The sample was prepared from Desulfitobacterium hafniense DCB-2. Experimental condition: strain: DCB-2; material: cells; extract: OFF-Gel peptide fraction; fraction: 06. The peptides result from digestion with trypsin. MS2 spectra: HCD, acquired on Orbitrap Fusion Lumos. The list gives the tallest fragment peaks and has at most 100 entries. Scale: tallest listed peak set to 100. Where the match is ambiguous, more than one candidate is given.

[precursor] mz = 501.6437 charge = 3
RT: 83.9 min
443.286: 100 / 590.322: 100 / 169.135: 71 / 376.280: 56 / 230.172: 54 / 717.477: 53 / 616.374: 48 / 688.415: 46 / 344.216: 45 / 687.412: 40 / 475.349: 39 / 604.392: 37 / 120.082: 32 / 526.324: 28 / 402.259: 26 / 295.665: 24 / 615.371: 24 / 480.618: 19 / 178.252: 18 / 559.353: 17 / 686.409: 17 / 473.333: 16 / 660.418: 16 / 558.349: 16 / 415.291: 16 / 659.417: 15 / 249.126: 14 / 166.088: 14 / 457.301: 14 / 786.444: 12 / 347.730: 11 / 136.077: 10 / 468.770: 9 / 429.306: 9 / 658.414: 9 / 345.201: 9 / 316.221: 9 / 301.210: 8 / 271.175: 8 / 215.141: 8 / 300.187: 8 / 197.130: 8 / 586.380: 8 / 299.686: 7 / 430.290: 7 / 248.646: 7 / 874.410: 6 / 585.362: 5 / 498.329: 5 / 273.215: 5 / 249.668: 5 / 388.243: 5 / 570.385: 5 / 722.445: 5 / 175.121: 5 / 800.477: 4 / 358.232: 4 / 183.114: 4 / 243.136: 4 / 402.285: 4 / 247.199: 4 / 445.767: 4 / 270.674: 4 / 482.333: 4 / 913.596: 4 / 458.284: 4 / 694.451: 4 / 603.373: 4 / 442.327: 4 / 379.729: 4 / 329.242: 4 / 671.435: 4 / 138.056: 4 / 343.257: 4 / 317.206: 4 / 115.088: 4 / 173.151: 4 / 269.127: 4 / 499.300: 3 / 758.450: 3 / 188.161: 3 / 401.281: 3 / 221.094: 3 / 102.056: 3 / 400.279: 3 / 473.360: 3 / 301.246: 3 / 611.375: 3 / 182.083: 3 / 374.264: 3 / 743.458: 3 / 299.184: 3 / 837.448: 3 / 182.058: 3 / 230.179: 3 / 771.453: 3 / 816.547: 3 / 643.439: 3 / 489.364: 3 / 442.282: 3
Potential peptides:
- [+229.1629]-NVM[+15.9949]PVLEVK[+229.1629] (99%)
PTMs: a TMT 6/10/11-plex tag on the N-terminus, oxidation on M3 and a TMT 6/10/11-plex tag on K9
Monoisotopic mass: 1501.8944 Da
Mass error: +9.9 ppm
Share of listed intensity explained: 43%
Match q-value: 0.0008
From protein: Small ribosomal subunit protein uS7 (rpsG, B8G1W2)
Residues: 68-76
Taxon: Desulfitobacterium hafniense
Observed mass: 1501.909 Da
Residues whose order the peaks leave open: none
Matched peaks: b_2 at 443.286; b_3 at 590.322; y_1 at 376.280; cleaved tag at 230.172; y_4 at 717.477; b_1 at 344.216; y_2 at 475.349; y_3 at 604.392; b_3-CH4SO at 526.324; a_2 at 415.291; y_6(2+) at 457.301; b_5 at 786.444; a_1 at 316.221; y_3-H2O at 586.380; b_5-CH4SO at 722.445; y_6 at 913.596; a_5 at 758.450; E immonium at 102.056; y_5 at 816.547